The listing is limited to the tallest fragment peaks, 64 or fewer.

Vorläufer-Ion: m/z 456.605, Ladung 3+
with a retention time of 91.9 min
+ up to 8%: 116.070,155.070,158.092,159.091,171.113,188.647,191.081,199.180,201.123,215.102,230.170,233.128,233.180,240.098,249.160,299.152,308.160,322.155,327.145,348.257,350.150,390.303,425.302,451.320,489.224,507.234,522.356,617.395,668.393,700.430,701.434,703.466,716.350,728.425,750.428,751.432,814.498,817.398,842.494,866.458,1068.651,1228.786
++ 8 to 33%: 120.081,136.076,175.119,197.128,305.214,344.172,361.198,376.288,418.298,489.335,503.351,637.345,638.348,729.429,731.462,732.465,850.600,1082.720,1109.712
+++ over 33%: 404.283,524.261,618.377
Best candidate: [TMTpro]-VVDLLYWR
Assignment confidence: 99%
Close rivals: none
Chemical formula: C60[13C]7H103N13[15N]2O15; Calculated mass: 1366.7934 Da; Bond coverage: 7 of 7; Protein: Reticulon-4 (Rtn4, Q9JK11); Neutral mass: 1366.793 Da; Order not shown by the fragments: none
Labelled peaks: 136.076 (immonium Y); 158.092 (y1-NH3); 159.091 (immonium W); 175.119 (y1); 215.102 (int. VD); 305.214 (intact tag); 322.155 (int. YW-CO); 344.172 (y2-NH3); 350.150 (int. YW); 361.198 (y2); 376.288 (a1); 404.283 (b1); 503.351 (b2); 507.234 (y3-NH3); 524.261 (y3); 618.377 (b3); 637.345 (y4); 703.466 (a4); 731.462 (b4); 750.428 (y5)

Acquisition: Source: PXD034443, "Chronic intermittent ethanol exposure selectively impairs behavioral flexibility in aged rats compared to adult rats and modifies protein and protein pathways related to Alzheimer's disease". Sample from Rattus norvegicus. The sample: material: hippocampus; time: young adult (8 weeks old at start); tmt mix: ethanol gavage and water gavage rats; fraction: 18. Cleaved with trypsin. Which instrument? Q Exactive HF.